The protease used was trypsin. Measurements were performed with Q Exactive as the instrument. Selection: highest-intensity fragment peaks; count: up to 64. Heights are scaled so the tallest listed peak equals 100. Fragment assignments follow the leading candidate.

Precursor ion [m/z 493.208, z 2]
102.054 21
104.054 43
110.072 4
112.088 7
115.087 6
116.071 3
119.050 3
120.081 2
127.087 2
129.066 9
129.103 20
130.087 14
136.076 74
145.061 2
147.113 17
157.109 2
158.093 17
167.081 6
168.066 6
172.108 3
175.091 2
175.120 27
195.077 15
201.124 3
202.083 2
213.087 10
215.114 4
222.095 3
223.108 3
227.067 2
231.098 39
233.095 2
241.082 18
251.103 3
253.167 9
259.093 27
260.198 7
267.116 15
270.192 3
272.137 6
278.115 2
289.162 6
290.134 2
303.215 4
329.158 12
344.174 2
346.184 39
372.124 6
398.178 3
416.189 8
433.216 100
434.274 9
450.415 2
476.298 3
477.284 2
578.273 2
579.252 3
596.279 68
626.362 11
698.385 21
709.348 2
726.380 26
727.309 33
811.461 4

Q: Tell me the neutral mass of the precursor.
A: Mass (neutral) 984.401 Da, computed as (m/z − 1.00728) × 2.

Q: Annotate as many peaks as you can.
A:
* 175.120 = y1 +R
* 289.162 = y3 +GG
* 346.184 = y4 +G
* 433.216 = y5 +S
* 596.279 = y6 +Y
* 259.093 = b2 +EE
* 157.109 = y1-H2O
* 158.093 = y1-NH3
* 215.114 = y2-NH3
* 272.137 = y3-NH3
* 329.158 = y4-NH3
* 416.189 = y5-NH3
* 578.273 = y6-H2O
* 579.252 = y6-NH3
* 290.134 = y6-NH3++
* 241.082 = b2-H2O
* 372.124 = b3-H2O
* 102.054 = a1
* 231.098 = a2
* 145.061 = internal SG
* 202.083 = internal SGG
* 223.108 = internal YS-CO
* 251.103 = internal YS
* 104.054 = imm(M)
* 112.088 = imm(R-NH3)
* 136.076 = imm(Y)

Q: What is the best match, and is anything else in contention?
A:
  EEMYSGGGR, confident

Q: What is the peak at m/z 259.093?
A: At m/z 259.093: b2, corresponding to the first 2 residues (EE), charge 1+.

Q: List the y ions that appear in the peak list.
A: y1, y3, y4, y5 and y6.

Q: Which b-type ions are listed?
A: b2.